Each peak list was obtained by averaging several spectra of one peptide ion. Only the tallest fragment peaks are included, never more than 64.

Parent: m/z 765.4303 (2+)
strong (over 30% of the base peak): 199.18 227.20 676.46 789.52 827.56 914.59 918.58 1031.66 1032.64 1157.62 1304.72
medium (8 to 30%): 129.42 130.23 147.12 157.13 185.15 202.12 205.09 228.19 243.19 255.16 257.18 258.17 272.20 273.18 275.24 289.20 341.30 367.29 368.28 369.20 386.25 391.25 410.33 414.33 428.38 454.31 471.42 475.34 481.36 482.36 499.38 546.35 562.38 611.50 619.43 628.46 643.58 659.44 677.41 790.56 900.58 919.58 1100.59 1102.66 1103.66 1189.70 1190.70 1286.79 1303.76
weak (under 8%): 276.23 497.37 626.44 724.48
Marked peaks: 147.12 = y1, 199.18 = a2, 227.20 = b2, 257.18 = y2-H2O, 258.17 = y2-NH3, 275.24 = y2, 341.30 = b3, 410.33 = b4-H2O, 428.38 = b4, 471.42 = a5, 475.34 = y4, 481.36 = b5-H2O, 499.38 = b5, 562.38 = y5, 619.43 = y6, 659.44 = y7-NH3, 676.46 = y7, 677.41 = y7 M+1, 724.48 = b7-NH3, 789.52 = y8, 790.56 = y8 M+1, 900.58 = y9-H2O, 918.58 = y9, 919.58 = y9 M+1, 1031.66 = y10, 1032.64 = y10 M+1, 1102.66 = y11, 1103.66 = y11 M+1, 1189.70 = y12, 1190.70 = y12 M+1, 1303.76 = y13
Proposed peptides:
1. LINSAIELGGSSIQK (almost certain, 99%)
PTMs: none; Theoretical neutral mass: 1528.8461 Da; Explained intensity: 60%; Order taken from the database: S12-I13

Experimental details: The sample was sourced from Zea mays. For these spectra the fragmentation method was HCD. Fragment m/z values are accurate only to about 0.5.